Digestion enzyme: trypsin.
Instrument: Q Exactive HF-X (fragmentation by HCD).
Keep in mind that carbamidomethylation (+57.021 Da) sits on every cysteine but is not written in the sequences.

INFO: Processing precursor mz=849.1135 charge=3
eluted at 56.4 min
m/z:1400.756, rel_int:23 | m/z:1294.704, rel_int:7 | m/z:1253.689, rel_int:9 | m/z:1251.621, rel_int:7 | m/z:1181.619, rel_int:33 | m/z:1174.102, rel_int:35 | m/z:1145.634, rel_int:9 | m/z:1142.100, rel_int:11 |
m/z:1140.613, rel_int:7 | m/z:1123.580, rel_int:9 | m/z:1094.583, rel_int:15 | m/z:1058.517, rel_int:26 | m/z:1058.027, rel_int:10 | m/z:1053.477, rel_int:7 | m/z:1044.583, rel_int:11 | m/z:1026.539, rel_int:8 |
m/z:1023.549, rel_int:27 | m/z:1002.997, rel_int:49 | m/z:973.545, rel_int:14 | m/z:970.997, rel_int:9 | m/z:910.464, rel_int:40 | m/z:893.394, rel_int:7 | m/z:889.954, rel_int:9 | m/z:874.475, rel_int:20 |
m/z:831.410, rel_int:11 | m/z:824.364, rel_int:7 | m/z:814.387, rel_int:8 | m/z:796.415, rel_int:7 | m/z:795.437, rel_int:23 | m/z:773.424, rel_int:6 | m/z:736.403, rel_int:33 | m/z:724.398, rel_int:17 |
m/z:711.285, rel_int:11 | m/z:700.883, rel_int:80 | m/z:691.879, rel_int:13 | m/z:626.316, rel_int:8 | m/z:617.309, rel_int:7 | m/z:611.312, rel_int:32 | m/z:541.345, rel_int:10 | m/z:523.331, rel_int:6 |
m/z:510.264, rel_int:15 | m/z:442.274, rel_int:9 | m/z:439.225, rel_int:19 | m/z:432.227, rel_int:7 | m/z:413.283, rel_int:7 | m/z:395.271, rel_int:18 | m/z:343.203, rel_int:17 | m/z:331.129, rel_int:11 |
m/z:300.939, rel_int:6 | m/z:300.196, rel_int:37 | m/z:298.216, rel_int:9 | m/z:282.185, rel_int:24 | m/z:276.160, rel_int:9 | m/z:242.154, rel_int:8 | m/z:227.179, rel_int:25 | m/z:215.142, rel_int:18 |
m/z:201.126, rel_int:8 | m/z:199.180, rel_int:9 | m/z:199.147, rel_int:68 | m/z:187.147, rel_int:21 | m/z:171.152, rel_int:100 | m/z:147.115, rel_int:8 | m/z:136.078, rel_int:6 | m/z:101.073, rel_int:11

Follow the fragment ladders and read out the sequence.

Neutral mass 2544.319 Da (precursor m/z 849.1135, 3+).

y fragments, read from the C-terminus, starting with one water and one proton (19.018):
y1 147.115: +128.097 = K
y2 276.160: +129.045 = E
y3 439.225: +163.065 = Y
y4 510.264: +71.039 = A
y5 611.312: +101.048 = T
y6 724.398: +113.086 = L/I
y7 795.437: +71.039 = A
y8 910.464: +115.027 = D
y9 1023.549: +113.085 = L/I
y10 1094.583: +71.034 = A
y11 1181.619: +87.036 = S
y12 1294.704: +113.085 = L/I
Gap between the last y ion and the whole peptide (MH+): 1250.62 = residues not identified by this step

With a proton (1.007) as the starting point, the b ladder from the N-terminus reads:
b2 199.147: +198.140 = tentatively V + V
b3 300.196: +101.049 = T
b4 413.283: +113.087 = L/I
b5 541.345: +128.062 = Q
b 1251.621: +710.276 = residues not identified by this step

Putting the steps together: <gap 198.140>TLQ<gap 710.276>LSALDALTAYEK. This is not a full sequence. L is written for L/I.

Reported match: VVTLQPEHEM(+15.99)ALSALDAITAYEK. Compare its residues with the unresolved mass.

The gap of 198.140 is VV, calculated 198.137.
The gap of 710.276 is PEHEM(+15.99)A, calculated 710.269.
Calculated mass 2544.278 Da; observed 2544.319 Da.

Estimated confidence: 99%
Peak assignments:
101.073,imm(Q)
136.078,imm(Y)
147.115,y1
171.152,a2
187.147,internal-TL-28
199.147,b2
201.126,internal-VT
215.142,internal-TL
242.154,internal-LQ
276.160,y2
282.185,b3-18
300.196,b3
343.203,internal-TLQ
395.271,b4-18
413.283,b4
439.225,y3
442.274,internal-VTLQ
510.264,y4
523.331,b5-18
541.345,b5
611.312,y5
617.309,b11-18(2+)
626.316,b11(2+)
711.285,internal-PEHEM(+15.99)A
724.398,y6
795.437,y7
889.954,y16(2+)
910.464,y8
970.997,y18-64(2+)
1002.997,y18(2+)
1023.549,y9
1058.027,y19-18(2+)
1058.517,y19-17(2+)
1094.583,y10
1123.580,y20(2+)
1142.100,y21-64(2+)
1174.102,y21(2+)
1181.619,y11
1251.621,b11
1294.704,y12
Further peaks fit a co-eluting peptide: LLAPGTTAVTELVEQR/2 at m/z 849.49, with b2 227.179, b3 298.216, y3 432.227, y6 773.424, y7 874.475, y8 973.545, y9 1044.583, y10 1145.634, y13 1400.756